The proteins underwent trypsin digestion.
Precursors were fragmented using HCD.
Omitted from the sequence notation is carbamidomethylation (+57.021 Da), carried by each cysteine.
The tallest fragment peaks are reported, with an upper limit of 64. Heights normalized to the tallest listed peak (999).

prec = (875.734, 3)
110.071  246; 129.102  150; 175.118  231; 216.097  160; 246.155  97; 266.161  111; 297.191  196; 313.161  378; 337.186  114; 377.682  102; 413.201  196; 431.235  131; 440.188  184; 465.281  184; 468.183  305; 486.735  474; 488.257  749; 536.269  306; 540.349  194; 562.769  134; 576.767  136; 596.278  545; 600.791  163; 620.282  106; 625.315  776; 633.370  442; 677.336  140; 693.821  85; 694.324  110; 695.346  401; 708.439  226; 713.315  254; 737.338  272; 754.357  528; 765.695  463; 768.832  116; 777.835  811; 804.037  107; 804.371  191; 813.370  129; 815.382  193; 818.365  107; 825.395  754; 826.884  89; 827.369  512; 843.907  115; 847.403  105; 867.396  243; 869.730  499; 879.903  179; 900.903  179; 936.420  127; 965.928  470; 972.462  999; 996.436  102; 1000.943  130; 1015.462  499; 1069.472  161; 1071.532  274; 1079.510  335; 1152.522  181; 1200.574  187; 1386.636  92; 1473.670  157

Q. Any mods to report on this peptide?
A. No reportable modification.

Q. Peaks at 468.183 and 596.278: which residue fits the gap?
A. The spacing comes out at 128.095. That corresponds to lysine (K), residue mass 128.095.

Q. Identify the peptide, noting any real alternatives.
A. SQDHKVGDEGVSGEEVFAEHGGQAR
How sure: high
Other contenders: nothing close

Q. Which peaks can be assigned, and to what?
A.
y9 972.462
b15++ 777.835
y6 625.315
y8 825.395
y5 488.257
b5 596.278
y7 754.357
b16++ 827.369
prec-H2O+++ 869.730
y20++ 1015.462
y9++ 486.735
y19++ 965.928
y22+++ 765.695
b6 695.346
y6++ 313.161
y21++ 1079.510
y10++ 536.269
b4 468.183
y10 1071.532
y14++ 737.338
b14++ 713.315
H immonium 110.071
b8 867.396
y1 175.118
y8++ 413.201
y16++ 815.382
y23+++ 13C 804.371
y11 1200.574
a4 440.188
b11 1152.522
y17++ 879.903
b17++ 900.903
y11++ 600.791
b20++ 1069.472
b2 216.097
y14 1473.670
b6-H2O 677.336
b11++ 576.767
y4 431.235
b19++ 1000.943
b18++ 936.420
b15-H2O++ 768.832
HK internal 266.161
y13++ 13C 694.324
y23+++ 804.037
b16-H2O++ 818.365
b12++ 620.282
b9 996.436
y7++ 377.682
y2 246.155
y13 1386.636
y13++ 693.821